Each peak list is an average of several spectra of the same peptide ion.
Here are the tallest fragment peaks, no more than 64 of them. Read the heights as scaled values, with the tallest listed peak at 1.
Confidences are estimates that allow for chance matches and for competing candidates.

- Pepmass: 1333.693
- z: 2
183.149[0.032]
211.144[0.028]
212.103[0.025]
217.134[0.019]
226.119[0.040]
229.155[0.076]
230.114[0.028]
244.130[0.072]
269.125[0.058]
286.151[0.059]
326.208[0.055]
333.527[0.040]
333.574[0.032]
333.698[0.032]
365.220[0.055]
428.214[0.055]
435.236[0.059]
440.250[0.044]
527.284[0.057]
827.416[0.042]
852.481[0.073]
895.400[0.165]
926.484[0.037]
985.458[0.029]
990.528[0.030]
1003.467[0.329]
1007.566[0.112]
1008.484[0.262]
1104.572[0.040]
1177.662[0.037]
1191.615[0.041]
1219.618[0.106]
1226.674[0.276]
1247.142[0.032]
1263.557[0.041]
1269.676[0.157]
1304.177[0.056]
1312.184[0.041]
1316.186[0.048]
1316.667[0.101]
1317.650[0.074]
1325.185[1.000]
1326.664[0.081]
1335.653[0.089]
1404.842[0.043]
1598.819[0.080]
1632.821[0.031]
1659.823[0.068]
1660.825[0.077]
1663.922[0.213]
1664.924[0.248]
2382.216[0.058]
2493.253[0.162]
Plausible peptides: {"ERPGVMFADMELIGIPHTIVLGDR": "uncertain, 60%", "another sequence or form": "uncertain, 40%"}
Fragment ions:
ion	m/z
y9	1007.57
y11	1177.66
y15	1663.92
b2	286.15
b9	1003.47
b11	1263.56
b15	1659.82
y9-NH3	990.53
b2-NH3	269.13
b9-H2O	985.46
p-NH3²⁺	1325.19
b15 isotope	1660.83
y15 isotope	1664.92

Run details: Taxonomy: Escherichia coli. The method of fragmentation was HCD.